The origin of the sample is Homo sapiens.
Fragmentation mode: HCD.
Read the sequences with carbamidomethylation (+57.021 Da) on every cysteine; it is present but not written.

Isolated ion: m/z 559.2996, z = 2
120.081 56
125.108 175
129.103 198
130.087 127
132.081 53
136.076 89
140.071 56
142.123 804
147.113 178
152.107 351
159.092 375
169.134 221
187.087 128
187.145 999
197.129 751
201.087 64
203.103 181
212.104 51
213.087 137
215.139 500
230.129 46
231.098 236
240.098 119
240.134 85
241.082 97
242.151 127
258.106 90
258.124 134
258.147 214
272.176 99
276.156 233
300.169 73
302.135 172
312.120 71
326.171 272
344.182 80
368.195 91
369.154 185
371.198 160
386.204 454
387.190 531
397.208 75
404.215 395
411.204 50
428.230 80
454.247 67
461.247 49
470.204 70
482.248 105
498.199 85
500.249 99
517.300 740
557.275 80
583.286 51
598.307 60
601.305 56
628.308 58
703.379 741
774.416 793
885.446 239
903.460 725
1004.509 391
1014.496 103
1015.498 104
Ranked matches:
1. LTEAWLQEK [99%]
Modified residues: none
Chemical formula: C51H80N12O16
Monoisotopic mass: 1116.5815 Da
Precursor error: +2.8 ppm
Matched intensity: 75%
Protein match: Glia maturation factor gamma (GMFG, O60234)
Species: Homo sapiens
Precursor neutral mass: 1116.585 Da
Residues whose order the peaks leave open: none
Ions assigned:
129.103	y1-H2O
130.087	y1-NH3
147.113	y1
159.092	imm(W)
187.145	a2
197.129	b2-H2O
201.087	int EA
203.103	int TE-CO
213.087	int TE-H2O
215.139	b2
230.129	int AW-CO
231.098	int TE
242.151	int LQ
258.124	int AW
258.147	y2-H2O
272.176	int WL-CO
276.156	y2
300.169	int WL
302.135	int TEA
326.171	b3-H2O
344.182	b3
386.204	y3-H2O
387.190	y3-NH3
397.208	b4-H2O
404.215	y3
428.230	int WLQ
500.249	int EAWL
517.300	y4
557.275	int WLQE
583.286	b5-H2O
601.305	b5
703.379	y5
774.416	y6
885.446	y7-H2O
903.460	y7
1004.509	y8